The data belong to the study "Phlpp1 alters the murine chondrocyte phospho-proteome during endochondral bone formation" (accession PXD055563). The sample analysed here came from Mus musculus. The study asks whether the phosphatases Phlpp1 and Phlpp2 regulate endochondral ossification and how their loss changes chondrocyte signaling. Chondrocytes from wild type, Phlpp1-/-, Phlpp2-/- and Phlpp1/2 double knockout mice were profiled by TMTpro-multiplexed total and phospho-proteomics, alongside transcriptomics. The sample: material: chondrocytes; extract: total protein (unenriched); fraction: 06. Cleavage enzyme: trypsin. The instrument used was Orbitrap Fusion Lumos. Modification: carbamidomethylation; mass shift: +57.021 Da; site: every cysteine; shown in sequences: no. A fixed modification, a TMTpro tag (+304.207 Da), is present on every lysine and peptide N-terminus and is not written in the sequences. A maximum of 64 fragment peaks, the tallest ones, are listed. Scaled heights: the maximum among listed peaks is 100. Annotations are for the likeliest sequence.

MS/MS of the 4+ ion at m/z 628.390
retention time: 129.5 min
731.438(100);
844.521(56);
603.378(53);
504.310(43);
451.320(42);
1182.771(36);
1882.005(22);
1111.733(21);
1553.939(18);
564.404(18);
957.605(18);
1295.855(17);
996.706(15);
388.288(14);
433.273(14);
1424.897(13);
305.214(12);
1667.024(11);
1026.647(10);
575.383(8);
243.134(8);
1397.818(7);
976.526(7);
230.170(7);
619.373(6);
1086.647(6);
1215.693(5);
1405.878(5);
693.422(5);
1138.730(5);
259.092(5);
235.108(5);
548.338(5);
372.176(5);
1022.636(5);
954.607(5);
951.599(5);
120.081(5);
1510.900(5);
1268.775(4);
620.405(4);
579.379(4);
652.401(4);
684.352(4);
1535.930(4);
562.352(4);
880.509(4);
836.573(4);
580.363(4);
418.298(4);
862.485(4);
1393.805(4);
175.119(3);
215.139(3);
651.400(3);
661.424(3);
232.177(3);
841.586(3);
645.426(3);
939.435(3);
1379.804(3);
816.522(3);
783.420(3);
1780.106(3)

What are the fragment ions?
y1 451.320 | y2 564.404 | y3 996.706 | y4 1111.733 | y5 1182.771 | y6 1295.855 | y7 1424.897 | y8 1553.939 | y9 1667.024 | y10 1780.106 | b1 433.273 | b2 504.310 | b3 603.378 | b4 731.438 | b5 844.521 | b6 957.605 | b7 1086.647 | b8 1215.693 | y8-18 1535.930 | a3 575.383 | a5 816.522 | int. LE-28 215.139 | int. LE 243.134 | int. EE 259.092 | int. LEE 372.176 | int. DK 548.338 | int. ADK 619.373 | int. DKL 661.424 | cleaved tag 305.214

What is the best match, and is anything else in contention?
QAVQILEELADKLK - very high